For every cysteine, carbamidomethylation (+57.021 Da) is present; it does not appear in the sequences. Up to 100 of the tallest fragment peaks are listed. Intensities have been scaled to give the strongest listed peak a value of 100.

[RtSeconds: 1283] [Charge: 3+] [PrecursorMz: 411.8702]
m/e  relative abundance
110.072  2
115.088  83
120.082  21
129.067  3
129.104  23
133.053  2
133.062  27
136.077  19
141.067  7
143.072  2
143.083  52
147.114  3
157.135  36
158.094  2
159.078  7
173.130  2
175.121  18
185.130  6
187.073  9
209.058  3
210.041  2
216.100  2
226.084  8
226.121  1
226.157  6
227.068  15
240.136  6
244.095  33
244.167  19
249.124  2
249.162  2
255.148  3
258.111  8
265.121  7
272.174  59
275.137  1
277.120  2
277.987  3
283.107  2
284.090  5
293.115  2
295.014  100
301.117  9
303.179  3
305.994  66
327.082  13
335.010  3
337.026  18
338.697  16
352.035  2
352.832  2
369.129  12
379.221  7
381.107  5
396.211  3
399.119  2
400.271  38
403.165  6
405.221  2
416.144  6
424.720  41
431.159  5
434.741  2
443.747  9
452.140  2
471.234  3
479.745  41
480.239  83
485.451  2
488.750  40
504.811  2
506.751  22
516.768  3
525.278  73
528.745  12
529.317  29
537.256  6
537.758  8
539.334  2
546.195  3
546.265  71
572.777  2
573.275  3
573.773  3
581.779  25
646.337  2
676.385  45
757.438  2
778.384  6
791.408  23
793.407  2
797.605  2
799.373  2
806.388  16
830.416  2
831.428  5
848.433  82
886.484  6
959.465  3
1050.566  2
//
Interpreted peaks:
115.088,a2
120.082,imm(F)
143.083,b2
158.094,y1-NH3
159.078,int(AD-CO)
175.121,y1
187.073,int(AD)
216.100,int(DQ-CO)
226.157,int(KP)
244.095,int(DQ)
249.124,int(FE-CO)
255.148,y2-NH3
258.111,b3
272.174,y2
277.120,int(FE)
301.117,int(DQG)
338.697,y5++
396.211,y6++
400.271,y3
416.144,int(DQGD)
424.720,y7++
479.745,y8-H2O++
480.239,y8-NH3++
488.750,y8++
529.317,y4
537.256,y9-H2O++
537.758,y9-H2O++ iso1
546.265,y9++
572.777,y10-H2O++
573.275,y10-NH3++
573.773,y10-NH3++ iso1
581.779,y10++
676.385,y5
791.408,y6
830.416,y7-H2O
848.433,y7
959.465,y8-NH3
What it could be:
#1 AADQGDFEKPR - high
PTMs: none | Precursor mass error: +8.3 ppm | Matched intensity: 58% | Bond coverage: 10 of 10 | Observed mass: 1232.589 Da

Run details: The sample was taken from Homo sapiens. Fragmentation technique: HCD.